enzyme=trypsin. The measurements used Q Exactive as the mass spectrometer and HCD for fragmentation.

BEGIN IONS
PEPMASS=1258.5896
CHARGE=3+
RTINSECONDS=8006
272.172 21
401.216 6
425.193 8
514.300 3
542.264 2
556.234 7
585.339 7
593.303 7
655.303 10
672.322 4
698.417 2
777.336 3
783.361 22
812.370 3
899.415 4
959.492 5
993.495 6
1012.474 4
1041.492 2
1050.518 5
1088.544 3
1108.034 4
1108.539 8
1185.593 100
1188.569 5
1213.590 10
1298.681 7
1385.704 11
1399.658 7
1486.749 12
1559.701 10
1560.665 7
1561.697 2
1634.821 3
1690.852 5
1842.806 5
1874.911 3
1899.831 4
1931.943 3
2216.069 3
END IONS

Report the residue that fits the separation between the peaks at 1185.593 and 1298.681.
Between the peaks lies a gap of 113.088, matching leucine or isoleucine (L/I), for which the residue mass is 113.084.

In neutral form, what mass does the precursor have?
3772.747 Da, which is the difference m/z − 1.00728 multiplied by 3.

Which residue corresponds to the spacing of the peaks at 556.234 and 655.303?
Gap: 99.069 | Match: valine (V) | Residue mass: 99.068

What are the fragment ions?
272.17	y2
401.22	y3
425.19	b3
514.30	y4
556.23	b4
585.34	y5
593.30	y10^2
655.30	b5
698.42	y6
777.34	internal-PLGYWC(cam)
783.36	b6
959.49	y8
993.50	b8
1050.52	b9
1088.54	y9
1108.03	y21^2
1108.54	y21^2 iso1
1185.59	y10
1213.59	b10
1298.68	y11
1385.70	y12
1399.66	b11
1486.75	y13
1559.70	b12
1690.85	y15
1842.81	b15
1874.91	y17
1899.83	b16
1931.94	y18

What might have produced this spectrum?
THWMVQPLGYWC(cam)PDAGPSGFTSIPEC(cam)TLALEPR (99%)